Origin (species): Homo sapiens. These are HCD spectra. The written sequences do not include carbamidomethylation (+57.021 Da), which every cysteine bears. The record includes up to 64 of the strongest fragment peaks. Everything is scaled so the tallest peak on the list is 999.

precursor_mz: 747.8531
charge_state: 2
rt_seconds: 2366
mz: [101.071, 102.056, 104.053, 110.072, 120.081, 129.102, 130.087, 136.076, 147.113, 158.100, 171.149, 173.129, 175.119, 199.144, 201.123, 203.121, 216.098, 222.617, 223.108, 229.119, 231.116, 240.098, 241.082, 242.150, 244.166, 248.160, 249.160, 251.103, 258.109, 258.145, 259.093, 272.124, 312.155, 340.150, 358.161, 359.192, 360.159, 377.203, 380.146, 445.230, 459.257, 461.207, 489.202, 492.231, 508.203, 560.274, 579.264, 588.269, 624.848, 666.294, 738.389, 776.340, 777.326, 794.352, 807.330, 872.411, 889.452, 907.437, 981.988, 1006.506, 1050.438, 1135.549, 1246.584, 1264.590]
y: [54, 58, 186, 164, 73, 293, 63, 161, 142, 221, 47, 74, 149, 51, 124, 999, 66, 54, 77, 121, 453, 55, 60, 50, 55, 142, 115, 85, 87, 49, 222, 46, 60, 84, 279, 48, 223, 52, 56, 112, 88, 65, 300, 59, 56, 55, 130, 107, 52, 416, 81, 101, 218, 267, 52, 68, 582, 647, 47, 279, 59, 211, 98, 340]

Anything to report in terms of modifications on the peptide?
No.

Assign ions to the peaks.
y1 147.113; y2 248.160; y3 377.203; y4 492.231; y5 579.264; y6 666.294; y7 794.352; y8 907.437; y9 1006.506; y10 1135.549; y11 1264.590; b2 231.116; b3 360.159; b4 489.202; b5 588.269; y1-H2O 129.102; y1-NH3 130.087; y3-H2O 359.192; y7-H2O 776.340; y7-NH3 777.326; y11-H2O 1246.584; a2 203.121; a4 461.207; a5 560.274; internal VE-CO 201.123; internal QS 216.098; internal VE 229.119; internal EE-H2O 241.082; internal LQ 242.150; internal EE 259.093; internal VEE-H2O 340.150; internal VEE 358.161; imm Q 101.071; imm E 102.056; imm M 104.053

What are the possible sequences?
MVEEVLQSSDETK
Probability: 99%
Competing matches: n/a

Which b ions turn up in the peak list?
b2, b3, b4 and b5.

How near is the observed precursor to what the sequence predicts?
Error in ppm: -0.2 (calculated m/z 747.8532).